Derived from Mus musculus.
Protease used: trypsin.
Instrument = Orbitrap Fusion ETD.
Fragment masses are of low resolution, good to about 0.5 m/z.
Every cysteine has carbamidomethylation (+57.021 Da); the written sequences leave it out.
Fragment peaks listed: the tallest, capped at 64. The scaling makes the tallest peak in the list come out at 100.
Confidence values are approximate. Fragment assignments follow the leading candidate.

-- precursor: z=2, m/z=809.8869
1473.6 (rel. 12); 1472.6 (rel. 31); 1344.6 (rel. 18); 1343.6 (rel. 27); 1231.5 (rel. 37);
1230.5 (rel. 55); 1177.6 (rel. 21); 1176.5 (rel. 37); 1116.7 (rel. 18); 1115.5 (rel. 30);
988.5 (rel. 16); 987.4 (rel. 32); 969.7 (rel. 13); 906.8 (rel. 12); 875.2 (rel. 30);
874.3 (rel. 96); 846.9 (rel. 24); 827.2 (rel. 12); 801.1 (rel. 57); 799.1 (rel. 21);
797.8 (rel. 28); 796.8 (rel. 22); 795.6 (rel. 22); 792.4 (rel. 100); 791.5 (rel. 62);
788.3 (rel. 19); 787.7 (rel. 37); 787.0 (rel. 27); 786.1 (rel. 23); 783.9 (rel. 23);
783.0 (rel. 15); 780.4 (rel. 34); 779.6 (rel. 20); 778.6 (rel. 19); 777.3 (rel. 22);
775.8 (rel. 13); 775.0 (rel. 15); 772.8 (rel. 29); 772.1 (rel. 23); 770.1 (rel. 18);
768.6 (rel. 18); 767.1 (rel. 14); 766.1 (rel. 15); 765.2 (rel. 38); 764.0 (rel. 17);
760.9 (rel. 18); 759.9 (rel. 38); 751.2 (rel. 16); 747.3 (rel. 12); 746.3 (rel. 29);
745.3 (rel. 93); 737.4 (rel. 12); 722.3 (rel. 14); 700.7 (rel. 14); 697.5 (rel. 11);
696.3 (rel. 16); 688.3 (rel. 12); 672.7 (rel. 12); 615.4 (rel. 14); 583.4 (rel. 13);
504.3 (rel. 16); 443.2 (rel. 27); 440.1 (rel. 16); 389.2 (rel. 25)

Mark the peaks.
ion	m/z
y3	389.2
b5	443.2
y4	504.3
b8	688.3
y6	745.3
y6 M+1	746.3
precursor-18^2+	801.1
b10	874.3
b10 M+1	875.2
b11	987.4
b11 M+1	988.5
b12	1115.5
b12 M+1	1116.7
y11	1176.5
y11 M+1	1177.6
b13	1230.5
b13 M+1	1231.5
b14	1343.6
b14 M+1	1344.6
b15	1472.6
b15 M+1	1473.6

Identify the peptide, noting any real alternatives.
{"GGRGDTGSADIQDLEK": 0.99}

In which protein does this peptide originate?
Signal recognition particle receptor subunit beta (Srprb, P47758), residues 248 to 263.

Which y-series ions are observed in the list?
y3, y4, y6 and y11.

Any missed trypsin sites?
Uncut after R3; total 1.

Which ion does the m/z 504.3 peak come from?
The ion at m/z 504.3 is y4, corresponding to the last 4 residues (DLEK), charge 1+.